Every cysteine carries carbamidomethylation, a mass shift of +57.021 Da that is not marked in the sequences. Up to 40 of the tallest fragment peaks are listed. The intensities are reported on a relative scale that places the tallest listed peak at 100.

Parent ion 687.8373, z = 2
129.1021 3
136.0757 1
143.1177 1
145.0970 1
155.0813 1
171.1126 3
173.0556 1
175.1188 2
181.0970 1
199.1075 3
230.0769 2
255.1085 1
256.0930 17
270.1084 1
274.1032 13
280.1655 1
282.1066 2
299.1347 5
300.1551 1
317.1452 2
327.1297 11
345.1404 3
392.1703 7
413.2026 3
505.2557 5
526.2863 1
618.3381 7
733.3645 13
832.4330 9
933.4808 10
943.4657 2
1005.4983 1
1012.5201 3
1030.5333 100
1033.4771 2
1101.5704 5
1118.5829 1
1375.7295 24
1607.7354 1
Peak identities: 175.12 = y1 +R, 392.17 = y3 +GC, 505.26 = y4 +I, 618.34 = y5 +L, 733.36 = y6 +D, 832.43 = y7 +V, 933.48 = y8 +T, 1030.53 = y9 +P, 1101.57 = y10 +A, 173.06 = b2 +GD, 274.10 = b3 +T, 345.14 = b4 +A, 1012.52 = y9-H2O, 256.09 = b3-H2O, 327.13 = b4-H2O, 317.15 = a4, 143.12 = int. IG-CO, 171.11 = int. IG, 181.10 = int. PT-H2O, 199.11 = int. PT, 413.20 = int. PTVD, 526.29 = int. PTVDL
Interpretation: GDTAPTVDLIGCR
Confidence: firm
Mods: only the fixed ones; Elemental formula: C56H95N17O21S; Monoisotopic mass: 1373.6609 Da; Mass error: -0.6 ppm; Explained intensity: 81%; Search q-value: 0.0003; Order taken from the database: G1-D2, G11-C12

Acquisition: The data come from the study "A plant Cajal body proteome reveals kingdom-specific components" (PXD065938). Sample species: Nicotiana benthamiana. The protease used was trypsin. Processing: isotope clusters collapsed and converted to charge 1; other peaks left as measured.